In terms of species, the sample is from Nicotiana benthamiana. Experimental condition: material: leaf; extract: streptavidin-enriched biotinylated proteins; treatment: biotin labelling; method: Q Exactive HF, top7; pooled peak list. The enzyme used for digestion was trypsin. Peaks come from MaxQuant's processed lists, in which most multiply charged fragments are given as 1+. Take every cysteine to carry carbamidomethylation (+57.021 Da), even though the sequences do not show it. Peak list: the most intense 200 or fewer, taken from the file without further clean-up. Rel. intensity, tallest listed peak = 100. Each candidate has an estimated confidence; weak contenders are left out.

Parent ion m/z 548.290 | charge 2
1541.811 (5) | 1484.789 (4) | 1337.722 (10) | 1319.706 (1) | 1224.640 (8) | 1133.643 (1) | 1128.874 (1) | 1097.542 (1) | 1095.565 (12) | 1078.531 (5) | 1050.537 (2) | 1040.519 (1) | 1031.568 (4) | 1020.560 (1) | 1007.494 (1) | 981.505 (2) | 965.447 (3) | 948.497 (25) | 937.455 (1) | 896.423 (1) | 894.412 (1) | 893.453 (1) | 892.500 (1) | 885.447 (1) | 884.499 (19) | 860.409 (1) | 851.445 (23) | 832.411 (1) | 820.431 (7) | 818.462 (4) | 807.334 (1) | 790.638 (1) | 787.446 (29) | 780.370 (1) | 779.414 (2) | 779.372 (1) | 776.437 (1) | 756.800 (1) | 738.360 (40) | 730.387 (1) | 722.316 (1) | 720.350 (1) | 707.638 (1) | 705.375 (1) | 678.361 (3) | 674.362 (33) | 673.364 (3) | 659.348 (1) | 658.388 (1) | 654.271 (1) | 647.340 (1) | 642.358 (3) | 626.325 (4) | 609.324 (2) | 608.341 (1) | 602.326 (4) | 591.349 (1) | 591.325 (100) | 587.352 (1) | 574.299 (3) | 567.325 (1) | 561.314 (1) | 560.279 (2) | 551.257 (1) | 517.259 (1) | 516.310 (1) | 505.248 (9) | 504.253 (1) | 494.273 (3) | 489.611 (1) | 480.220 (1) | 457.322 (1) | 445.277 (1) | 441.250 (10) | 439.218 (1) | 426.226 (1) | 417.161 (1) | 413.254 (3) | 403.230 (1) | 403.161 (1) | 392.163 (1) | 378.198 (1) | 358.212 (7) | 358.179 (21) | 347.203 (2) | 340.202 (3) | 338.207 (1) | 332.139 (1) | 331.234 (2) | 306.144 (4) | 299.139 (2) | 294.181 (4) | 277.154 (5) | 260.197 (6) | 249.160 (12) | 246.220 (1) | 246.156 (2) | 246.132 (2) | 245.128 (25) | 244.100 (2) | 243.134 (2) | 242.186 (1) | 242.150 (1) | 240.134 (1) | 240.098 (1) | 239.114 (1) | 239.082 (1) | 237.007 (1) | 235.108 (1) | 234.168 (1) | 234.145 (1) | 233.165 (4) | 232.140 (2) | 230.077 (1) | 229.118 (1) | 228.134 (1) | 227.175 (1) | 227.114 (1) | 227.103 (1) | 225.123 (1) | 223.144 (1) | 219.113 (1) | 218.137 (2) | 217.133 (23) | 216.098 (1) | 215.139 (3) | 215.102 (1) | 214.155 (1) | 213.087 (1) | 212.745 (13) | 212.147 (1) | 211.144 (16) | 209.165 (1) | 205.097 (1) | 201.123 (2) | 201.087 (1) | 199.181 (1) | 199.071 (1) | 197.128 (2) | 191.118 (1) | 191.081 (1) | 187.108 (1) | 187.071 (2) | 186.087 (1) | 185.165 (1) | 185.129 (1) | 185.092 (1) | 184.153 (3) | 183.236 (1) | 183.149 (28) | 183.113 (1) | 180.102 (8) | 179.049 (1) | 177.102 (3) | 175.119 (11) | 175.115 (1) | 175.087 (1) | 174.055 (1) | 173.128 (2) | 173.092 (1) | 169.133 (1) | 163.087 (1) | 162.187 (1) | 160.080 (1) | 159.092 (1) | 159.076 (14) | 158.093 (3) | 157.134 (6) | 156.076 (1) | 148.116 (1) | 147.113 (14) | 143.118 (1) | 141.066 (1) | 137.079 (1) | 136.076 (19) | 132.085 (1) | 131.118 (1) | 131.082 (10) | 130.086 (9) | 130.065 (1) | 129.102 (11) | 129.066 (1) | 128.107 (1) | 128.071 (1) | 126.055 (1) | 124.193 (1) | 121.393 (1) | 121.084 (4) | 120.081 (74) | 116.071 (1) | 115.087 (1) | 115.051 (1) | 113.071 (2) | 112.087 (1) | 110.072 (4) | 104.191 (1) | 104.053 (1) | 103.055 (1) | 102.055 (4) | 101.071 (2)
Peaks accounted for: 591.33 [y5]; 120.08 [imm F]; 738.36 [y6]; 674.36 [y6-64]; 787.45 [y7-64]; 183.15 [int PI-28]; 948.50 [y8]; 245.13 [b2]; 851.45 [y7]; 217.13 [a2]; 358.18 [int PIM[Oxidation]]; 884.50 [y8-64]; 211.14 [int PI]; 1095.57 [prec]; 175.12 [y1]; 441.25 [b4-64]; 505.25 [b4]; 358.21 [b3]; 121.08 [imm F M+1]; 158.09 [y1-17]; 340.20 [b3-18]; 574.30 [y5-17]; 494.27 [y4]; 184.15 [int PI-28 M+1]; 347.20 [y3]; 246.16 [y2]; 246.13 [b2 M+1]; 218.14 [a2 M+1]; 426.23 [y7(2+)]; 720.35 [y6-18]; 212.15 [int PI M+1]; 112.09 [imm R-17]; 392.16 [int M[Oxidation]PF]; 173.09 [int TA]; 104.05 [imm M]; 832.41 [b7-18]
Best hit: FPIM[Oxidation]PFTAR, 90%
Modified residues: oxidation on M4
Elemental formula: C52H78N12O12S
Theoretical neutral mass: 1094.5583 Da
Matched intensity: 62%
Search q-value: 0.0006